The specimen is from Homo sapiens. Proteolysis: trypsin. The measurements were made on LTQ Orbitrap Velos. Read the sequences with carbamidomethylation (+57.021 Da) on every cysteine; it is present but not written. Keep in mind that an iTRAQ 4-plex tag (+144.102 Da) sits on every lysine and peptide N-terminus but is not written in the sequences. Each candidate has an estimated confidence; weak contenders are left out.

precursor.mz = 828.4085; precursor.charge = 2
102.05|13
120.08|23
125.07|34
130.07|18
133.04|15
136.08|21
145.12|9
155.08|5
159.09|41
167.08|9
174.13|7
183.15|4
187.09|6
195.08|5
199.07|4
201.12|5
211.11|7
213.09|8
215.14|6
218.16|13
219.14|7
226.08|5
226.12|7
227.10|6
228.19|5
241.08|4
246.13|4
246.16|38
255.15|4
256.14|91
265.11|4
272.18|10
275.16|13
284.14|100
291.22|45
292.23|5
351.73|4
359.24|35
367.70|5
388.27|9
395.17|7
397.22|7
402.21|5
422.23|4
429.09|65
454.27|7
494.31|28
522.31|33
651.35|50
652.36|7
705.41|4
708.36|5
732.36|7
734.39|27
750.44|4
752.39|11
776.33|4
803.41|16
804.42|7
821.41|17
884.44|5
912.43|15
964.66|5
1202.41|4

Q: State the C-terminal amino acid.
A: Serine, i.e. S.

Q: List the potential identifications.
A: TLYETCIEPWLS
Reliability: 99%

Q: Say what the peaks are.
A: 102.05 imm. E; 133.04 imm. C(cam); 136.08 imm. Y; 159.09 imm. W; 201.12 y2-H2O; 218.16 a1; 219.14 y2; 246.16 b1; 359.24 b2; 397.22 PWL internal; 494.31 a3; 522.31 b3; 651.35 b4; 734.39 b5-H2O; 752.39 b5; 912.43 b6

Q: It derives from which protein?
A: Lysosomal thioesterase PPT2 (PPT2, Q9UMR5), residues 291 to 302.

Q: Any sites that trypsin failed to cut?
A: The peptide contains none.

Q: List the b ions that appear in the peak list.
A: b1, b2, b3, b4, b5 and b6.